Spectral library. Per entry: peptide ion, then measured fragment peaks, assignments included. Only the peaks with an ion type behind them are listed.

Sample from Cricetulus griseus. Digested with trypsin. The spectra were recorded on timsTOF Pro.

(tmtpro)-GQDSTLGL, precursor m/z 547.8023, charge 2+
    362.239:14% <b1>
    462.300:18% <a2>
    490.292:49% <b2>
    587.314:4% <b3-H2O>
    588.297:8% <b3-NH3>
    605.321:100% <b3>
    664.361:12% <a4>
    674.343:45% <b4-H2O>
    692.352:57% <b4>
    765.403:21% <a5>
    775.387:31% <b5-H2O>
    793.398:29% <b5>
Est. probability: 0.90

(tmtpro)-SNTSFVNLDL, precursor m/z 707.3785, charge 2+
    120.082:100% <Imm-F>
    229.118:6% <y2-H2O>
    579.339:5% <a3>
    607.339:13% <b3>
    676.360:18% <b4-H2O>
    694.371:41% <b4>
    813.449:8% <a5>
    841.437:52% <b5>
    940.501:15% <b6>
    1054.549:13% <b7>
    1167.638:4% <b8>
Est. probability: 0.99

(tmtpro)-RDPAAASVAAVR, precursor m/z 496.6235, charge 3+
    175.121:75% <y1>
    408.239:15% <b5++>
    416.264:25% <y4>
    515.328:41% <y5>
    527.800:15% <b8-H2O++>
    559.313:100% <b2-NH3>
    602.358:14% <y6>
    655.379:24% <b3-H2O>
    673.397:71% <b3>
    744.436:62% <b4>
    815.479:39% <b5>
    894.522:21% <y10-H2O>
    912.523:97% <y10>
Est. probability: 0.99